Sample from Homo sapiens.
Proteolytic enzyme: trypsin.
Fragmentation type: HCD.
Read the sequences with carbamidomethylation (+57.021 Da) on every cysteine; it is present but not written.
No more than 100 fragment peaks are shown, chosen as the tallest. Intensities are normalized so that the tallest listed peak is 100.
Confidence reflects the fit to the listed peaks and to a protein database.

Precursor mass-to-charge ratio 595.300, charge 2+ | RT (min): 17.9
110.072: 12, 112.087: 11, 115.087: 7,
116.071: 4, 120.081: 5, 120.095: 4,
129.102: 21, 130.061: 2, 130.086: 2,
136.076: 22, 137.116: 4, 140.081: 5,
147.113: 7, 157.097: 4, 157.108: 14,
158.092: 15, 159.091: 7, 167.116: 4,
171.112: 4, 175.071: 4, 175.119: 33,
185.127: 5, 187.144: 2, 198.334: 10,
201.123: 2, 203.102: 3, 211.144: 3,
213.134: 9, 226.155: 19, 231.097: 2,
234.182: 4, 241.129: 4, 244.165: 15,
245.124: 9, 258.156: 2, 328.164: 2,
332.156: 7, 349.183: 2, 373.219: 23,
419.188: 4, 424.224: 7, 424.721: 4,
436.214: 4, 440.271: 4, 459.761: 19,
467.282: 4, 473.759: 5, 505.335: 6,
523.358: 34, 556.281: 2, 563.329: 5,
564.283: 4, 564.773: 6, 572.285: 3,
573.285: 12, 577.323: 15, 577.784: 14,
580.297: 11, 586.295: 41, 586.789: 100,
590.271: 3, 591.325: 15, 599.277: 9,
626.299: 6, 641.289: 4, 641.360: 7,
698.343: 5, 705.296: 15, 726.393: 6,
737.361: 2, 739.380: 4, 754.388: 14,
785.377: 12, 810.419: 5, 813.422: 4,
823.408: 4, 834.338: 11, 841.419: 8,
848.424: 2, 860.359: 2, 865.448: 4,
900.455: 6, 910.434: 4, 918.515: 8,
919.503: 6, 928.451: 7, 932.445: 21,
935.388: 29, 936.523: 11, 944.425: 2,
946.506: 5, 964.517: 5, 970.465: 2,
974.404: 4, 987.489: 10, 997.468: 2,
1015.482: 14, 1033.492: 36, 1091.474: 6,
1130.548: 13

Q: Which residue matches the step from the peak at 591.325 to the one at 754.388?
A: Gap of 163.063 observed, consistent with residue mass 163.063 for tyrosine (Y).

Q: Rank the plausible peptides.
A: RTFSVYSSSR
Certainty: 99%

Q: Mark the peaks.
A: 175.12 -> y1, 349.18 -> y3, 436.21 -> y4, 599.28 -> y5, 698.34 -> y6, 785.38 -> y7, 932.45 -> y8, 1033.49 -> y9, 258.16 -> b2, 591.33 -> b5, 754.39 -> b6, 841.42 -> b7, 928.45 -> b8, 1015.48 -> b9, 157.11 -> y1-H2O, 158.09 -> y1-NH3, 245.12 -> y2-NH3, 332.16 -> y3-NH3, 419.19 -> y4-NH3, 241.13 -> b2-NH3, 737.36 -> b6-NH3, 823.41 -> b7-H2O, 910.43 -> b8-H2O, 997.47 -> b9-H2O, 563.33 -> a5, 726.39 -> a6, 813.42 -> a7, 900.46 -> a8, 987.49 -> a9, 586.30 -> prec-H2O(2+), 586.79 -> prec-NH3(2+), 175.07 -> internal-SS, 112.09 -> immonium R-NH3, 120.08 -> immonium F, 136.08 -> immonium Y

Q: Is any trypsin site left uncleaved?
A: 1, on the C-terminal side of R1.

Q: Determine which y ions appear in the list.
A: y1, y3, y4, y5, y6, y7, y8 and y9.

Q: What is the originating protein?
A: Vacuolar protein sorting-associated protein 51 homolog (VPS51, Q9UID3), residues 646 to 655.

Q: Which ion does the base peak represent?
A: m/z 586.789 = prec-NH3(2+); the whole peptide after loss of ammonia.